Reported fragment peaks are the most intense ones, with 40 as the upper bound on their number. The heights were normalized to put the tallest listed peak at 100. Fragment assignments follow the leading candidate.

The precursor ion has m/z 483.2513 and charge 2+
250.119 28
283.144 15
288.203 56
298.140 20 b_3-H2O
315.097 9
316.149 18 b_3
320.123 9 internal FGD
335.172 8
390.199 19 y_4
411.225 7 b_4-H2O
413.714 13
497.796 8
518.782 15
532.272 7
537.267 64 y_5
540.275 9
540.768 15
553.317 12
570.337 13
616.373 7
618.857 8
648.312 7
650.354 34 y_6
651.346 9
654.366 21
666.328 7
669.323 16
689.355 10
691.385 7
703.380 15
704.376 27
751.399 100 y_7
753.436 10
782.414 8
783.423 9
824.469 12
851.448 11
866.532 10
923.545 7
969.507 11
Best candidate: DVTLFGDAK [very high, 99%]
Elemental formula: C43H68N10O15
Calculated monoisotopic mass: 964.4866 Da
Precursor mass error: +1.5 ppm
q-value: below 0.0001
Protein match: Luciferase-like monooxygenase family protein (MXAN_3937, Q1D5F6)
Location: 44-52
Protein's organism: Myxococcus xanthus
Precursor neutral mass: 964.488 Da
Residues whose order the peaks leave open: D1-V2, G6-K9

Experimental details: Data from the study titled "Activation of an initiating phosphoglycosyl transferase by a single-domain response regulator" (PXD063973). Sample organism: Myxococcus xanthus DK 1622. Sample conditions: strain: DK1622 background; material: cells. Proteins were subjected to digestion with trypsin. Acquired on Orbitrap Exploris 480 with HCD.